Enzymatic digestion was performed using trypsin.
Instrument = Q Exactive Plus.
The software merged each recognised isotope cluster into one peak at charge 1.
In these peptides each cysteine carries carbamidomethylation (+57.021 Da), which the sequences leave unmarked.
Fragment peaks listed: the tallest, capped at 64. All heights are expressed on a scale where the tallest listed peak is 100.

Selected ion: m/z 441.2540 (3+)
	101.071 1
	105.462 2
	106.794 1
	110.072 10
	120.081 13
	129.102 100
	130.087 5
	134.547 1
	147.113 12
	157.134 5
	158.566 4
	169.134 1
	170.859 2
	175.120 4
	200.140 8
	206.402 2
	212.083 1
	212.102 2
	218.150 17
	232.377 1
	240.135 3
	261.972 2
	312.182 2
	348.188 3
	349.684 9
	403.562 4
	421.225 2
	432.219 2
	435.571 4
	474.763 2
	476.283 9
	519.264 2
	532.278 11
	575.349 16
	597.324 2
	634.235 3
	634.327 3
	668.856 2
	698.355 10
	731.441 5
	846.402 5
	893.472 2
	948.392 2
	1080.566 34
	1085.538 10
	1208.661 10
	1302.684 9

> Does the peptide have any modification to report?
None.

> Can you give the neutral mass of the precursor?
By the relation M = (m/z − 1.00728) × 3, M is 1320.740 Da.

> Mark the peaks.
147.113: y1
348.188: y3
476.283: y4
575.349: y5
731.441: y7
1080.566: y10
1208.661: y11
403.562: y11+++
129.102: y1-H2O
130.087: y1-NH3
532.278: y10-NH3++
120.081: immonium F

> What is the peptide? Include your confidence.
{"LKSDFGVVKNSK": "99%"}